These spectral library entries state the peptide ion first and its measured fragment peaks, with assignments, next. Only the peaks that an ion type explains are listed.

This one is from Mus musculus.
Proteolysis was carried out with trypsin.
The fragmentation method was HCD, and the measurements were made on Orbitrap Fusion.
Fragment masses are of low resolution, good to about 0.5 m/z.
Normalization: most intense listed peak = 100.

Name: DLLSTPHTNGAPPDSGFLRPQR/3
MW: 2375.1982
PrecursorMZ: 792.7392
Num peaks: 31
157.0 11 y1-H2O
175.1 4 y1
201.1 19 a2
229.1 24 b2
342.2 11 b3
400.3 4 y3
411.2 7 b4-H2O
429.3 4 b4
480.9 41 y8 2+
512.3 4 b5-H2O
584.2 15 y16 3+
616.6 58 y17 3+
635.5 22 y11 2+
650.3 12 y18 3+
699.4 13 y13 2+
716.9 10 y20 3+
756.7 22 y14 2+
781.0 16 b16 2+
807.1 27 y15 2+
875.6 13 y16 2+
915.2 10 y17-H2O 2+
924.1 100 y17 2+
960.5 6 y8
974.7 16 y18 2+
1018.2 35 y19 2+
1074.8 16 y20 2+
1107.5 4 b11
1108.6 2 b11 iso1
1155.5 2 y10-NH3
1269.8 2 y11
1416.7 2 b14
Estimated confidence: 99%

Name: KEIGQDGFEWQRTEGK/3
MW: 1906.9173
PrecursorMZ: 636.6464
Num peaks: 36
120.2 9 F immonium
129.1 81 y1-H2O
147.1 14 y1
159.1 12 W immonium
186.2 9 b3 2+ or y2-H2O
204.2 37 y2
240.2 26 b2-H2O
258.2 8 b2
315.3 5 y3-H2O
333.2 4 y3
353.3 6 b3-H2O
371.3 11 b3
428.3 5 b4
452.9 16 y7 2+
517.3 7 y8 2+
590.5 12 y5
619.5 33 y10 2+
631.0 88 p-H2O 3+
671.5 11 b6
718.4 9 y6
740.9 11 y12 2+
769.5 55 y13 2+
826.1 85 y14 2+
853.0 32 b14 2+
881.6 31 b15 2+
890.5 100 y15 2+
904.4 16 y7
905.4 9 y7 iso1
1004.5 8 b9
1005.5 6 b9 iso1
1033.5 10 y8
1034.5 6 y8 iso1
1190.5 3 b10
1237.5 7 y10
1238.5 5 y10 iso1
1352.7 3 y11
Estimated confidence: 99%

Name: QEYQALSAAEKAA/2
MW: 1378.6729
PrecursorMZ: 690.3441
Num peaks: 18
136.0 58 Y immonium
230.1 35 a2
240.0 26 b2-H2O
258.2 47 b2
289.1 29 y3
404.2 26 b3-NH3
418.2 21 y4
421.2 30 b3
532.2 30 b4-NH3
560.2 21 y6
647.3 75 y7
681.8 100 p-H2O 2+
760.3 50 y8
831.5 55 y9
832.4 30 y9 iso1
959.5 26 y10
1073.5 19 b10-H2O
1122.6 42 y11
Estimated confidence: 99%